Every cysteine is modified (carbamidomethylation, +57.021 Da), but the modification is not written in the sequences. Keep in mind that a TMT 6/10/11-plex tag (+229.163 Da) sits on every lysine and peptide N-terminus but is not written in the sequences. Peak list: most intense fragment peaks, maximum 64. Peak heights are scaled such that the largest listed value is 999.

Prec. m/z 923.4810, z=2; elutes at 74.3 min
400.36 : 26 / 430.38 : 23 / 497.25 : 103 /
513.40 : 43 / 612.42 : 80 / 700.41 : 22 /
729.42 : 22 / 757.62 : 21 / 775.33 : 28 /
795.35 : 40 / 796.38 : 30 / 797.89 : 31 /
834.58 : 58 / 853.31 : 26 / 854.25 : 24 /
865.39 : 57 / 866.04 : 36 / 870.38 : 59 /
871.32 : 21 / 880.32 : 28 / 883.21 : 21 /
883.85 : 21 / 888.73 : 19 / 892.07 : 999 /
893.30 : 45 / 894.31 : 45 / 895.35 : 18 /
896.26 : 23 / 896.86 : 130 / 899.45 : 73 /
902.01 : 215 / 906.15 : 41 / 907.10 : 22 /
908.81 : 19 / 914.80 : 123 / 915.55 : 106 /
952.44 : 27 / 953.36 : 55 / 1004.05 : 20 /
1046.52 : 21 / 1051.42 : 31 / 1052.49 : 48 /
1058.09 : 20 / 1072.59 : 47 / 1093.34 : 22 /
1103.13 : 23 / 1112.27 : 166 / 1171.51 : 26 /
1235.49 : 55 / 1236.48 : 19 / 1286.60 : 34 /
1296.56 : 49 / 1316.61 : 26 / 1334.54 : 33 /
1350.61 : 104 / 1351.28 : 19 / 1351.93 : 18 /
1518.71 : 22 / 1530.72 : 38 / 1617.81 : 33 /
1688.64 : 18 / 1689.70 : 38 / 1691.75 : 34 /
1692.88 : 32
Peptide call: SSFSTNVVYTTPGTR
Conf.: 90%
Modified residues: only the fixed ones
Elemental formula: C78[13C]4H129N20[15N]O27
Theoretical neutral mass: 1844.9471 Da
Intensity explained: 11%
Bond coverage: 4 of 14
Species: Mus musculus
Annotation: precursor-H2O^2 914.80 | y9^2 497.25 | y5-H2O 513.40 | y7 795.35 | b8 1051.42 | b7 952.44 | b6 853.31 | y4 430.38

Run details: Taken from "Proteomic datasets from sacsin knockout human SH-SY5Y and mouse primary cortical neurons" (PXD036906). The sample was obtained from Mus musculus. Peptides were generated by digestion with trypsin. Fragmented by CID. Expect fragment mass errors of up to 0.5 m/z.